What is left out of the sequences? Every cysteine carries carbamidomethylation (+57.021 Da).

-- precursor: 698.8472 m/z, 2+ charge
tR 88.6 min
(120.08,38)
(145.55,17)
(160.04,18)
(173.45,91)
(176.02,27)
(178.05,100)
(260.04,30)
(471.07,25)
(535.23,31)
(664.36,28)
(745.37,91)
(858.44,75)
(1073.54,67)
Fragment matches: 120.08 = Imm-F | 535.23 = b5 | 664.36 = int. PQDPLL | 745.37 = b7 | 858.44 = b8 | 1073.54 = b10
Shortlist:
1. GHPQDPLLSQFSA: 0.85
PTMs: none
Mass error: +1.1 ppm
Share of listed intensity explained: 52%
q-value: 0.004
Species: Homo sapiens
Cleavage: one end was not made by the enzyme

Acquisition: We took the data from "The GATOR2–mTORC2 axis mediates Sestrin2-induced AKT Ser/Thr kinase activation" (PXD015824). organism=Homo sapiens. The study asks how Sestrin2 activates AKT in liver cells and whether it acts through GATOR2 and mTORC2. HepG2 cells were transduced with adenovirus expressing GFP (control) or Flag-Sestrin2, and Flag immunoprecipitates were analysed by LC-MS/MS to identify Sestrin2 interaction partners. Experimental condition: strain: HepG2; material: cell lysate; extract: anti-Flag pull-down; time: 24 h after adenovirus. The protease here was trypsin. These are HCD spectra acquired on Orbitrap Fusion.